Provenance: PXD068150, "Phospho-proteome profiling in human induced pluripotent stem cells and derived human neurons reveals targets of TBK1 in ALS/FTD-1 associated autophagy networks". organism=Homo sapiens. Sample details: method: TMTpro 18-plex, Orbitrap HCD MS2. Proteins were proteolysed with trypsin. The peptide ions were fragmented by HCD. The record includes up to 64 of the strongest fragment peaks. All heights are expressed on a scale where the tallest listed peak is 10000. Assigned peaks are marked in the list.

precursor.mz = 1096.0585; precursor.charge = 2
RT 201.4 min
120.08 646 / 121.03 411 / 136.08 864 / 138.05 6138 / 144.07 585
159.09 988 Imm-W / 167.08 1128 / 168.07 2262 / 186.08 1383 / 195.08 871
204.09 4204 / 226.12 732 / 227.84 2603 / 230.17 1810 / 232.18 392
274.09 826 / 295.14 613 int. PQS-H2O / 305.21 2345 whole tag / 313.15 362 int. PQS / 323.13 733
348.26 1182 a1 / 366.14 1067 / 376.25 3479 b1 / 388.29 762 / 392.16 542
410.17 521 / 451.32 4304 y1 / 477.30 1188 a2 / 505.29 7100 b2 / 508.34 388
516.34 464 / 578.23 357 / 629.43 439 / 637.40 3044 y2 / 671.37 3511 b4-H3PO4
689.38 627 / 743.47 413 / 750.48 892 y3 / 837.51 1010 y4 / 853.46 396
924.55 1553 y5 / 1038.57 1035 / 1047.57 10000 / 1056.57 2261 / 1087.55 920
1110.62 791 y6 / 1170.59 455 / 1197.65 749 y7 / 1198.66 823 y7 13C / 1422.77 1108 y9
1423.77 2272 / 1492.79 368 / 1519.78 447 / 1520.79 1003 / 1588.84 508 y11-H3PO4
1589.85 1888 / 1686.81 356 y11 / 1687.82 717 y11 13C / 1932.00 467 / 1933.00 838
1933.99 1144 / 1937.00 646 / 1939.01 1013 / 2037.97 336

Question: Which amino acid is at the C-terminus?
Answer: K (lysine).

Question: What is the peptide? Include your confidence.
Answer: {"[TMTpro]-AEPS[Phospho]PQSWSSLWK[TMTpro]": 0.98}

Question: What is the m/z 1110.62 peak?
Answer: m/z 1110.62 is identified as y6, representing the last 6 residues (WSSLWK), charge 1+.

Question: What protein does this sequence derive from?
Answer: Nesprin-2 (SYNE2, Q8WXH0), residues 4133 to 4145.

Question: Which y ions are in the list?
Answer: y1, y2, y3, y4, y5, y6, y7, y9 and y11.

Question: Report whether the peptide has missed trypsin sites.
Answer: None present.